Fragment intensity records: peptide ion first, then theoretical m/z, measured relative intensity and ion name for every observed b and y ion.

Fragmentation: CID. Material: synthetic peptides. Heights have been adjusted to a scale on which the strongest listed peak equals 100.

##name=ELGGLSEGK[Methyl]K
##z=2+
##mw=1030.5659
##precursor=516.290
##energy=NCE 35
#MZ;Relative (%);ion
147.113;1;y1
243.134;11;b2
281.663;5;y5^2+
289.223;2;y2
300.155;2;b3
338.205;4;y6^2+
346.245;39;y3
357.177;10;b4
366.716;10;y7^2+
395.227;99;y8^2+
443.237;4;b9^2+
451.769;100;y9^2+
470.261;11;b5
475.287;17;y4
557.293;2;b6
562.320;85;y5
675.404;21;y6
686.336;7;b7
732.425;18;y7
743.357;3;b8
789.446;92;y8
885.468;17;b9
//

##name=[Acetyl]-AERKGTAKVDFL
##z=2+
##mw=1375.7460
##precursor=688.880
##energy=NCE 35
#MZ;Relative (%);ion
279.170;4;y2
399.199;5;b3
442.751;17;b8^2+
492.285;30;b9^2+
527.294;10;b4
549.799;68;b10^2+
567.835;14;y10^2+
584.315;3;b5
621.361;6;y5
623.333;100;b11^2+
632.356;22;y11^2+
756.400;12;b7
793.445;1;y7
850.467;4;y8
884.495;22;b8
978.562;2;y9
983.563;9;b9
1098.590;5;b10
//

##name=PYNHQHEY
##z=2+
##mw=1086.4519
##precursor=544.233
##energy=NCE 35
#MZ;Relative (%);ion
182.081;8;y1
261.123;4;b2
311.124;5;y2
357.154;5;y5^2+
375.166;9;b3
389.175;14;b6^2+
414.175;2;y6^2+
448.183;13;y3
453.696;100;b7^2+
495.707;3;y7^2+
512.225;9;b4
576.241;9;y4
640.284;5;b5
713.300;20;y5
777.343;26;b6
827.343;7;y6
906.385;4;b7
990.406;2;y7
//

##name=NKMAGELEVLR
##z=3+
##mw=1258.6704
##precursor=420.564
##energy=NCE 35
#MZ;Relative (%);ion
175.119;15;y1
187.596;2;b3^2+
194.139;2;y3^2+
243.145;11;b2
258.661;9;y4^2+
288.203;29;y2
315.203;68;y5^2+
316.147;24;b6^2+
372.689;77;b7^2+
374.186;2;b3
379.724;2;y6^2+
387.271;74;y3
408.235;9;y7^2+
437.210;69;b8^2+
443.753;3;y8^2+
445.223;8;b4
486.745;29;b9^2+
502.244;5;b5
509.273;8;y9^2+
516.314;100;y4
543.287;9;b10^2+
573.321;6;y10^2+
629.398;16;y5
631.287;68;b6
744.371;14;b7
873.413;4;b8
//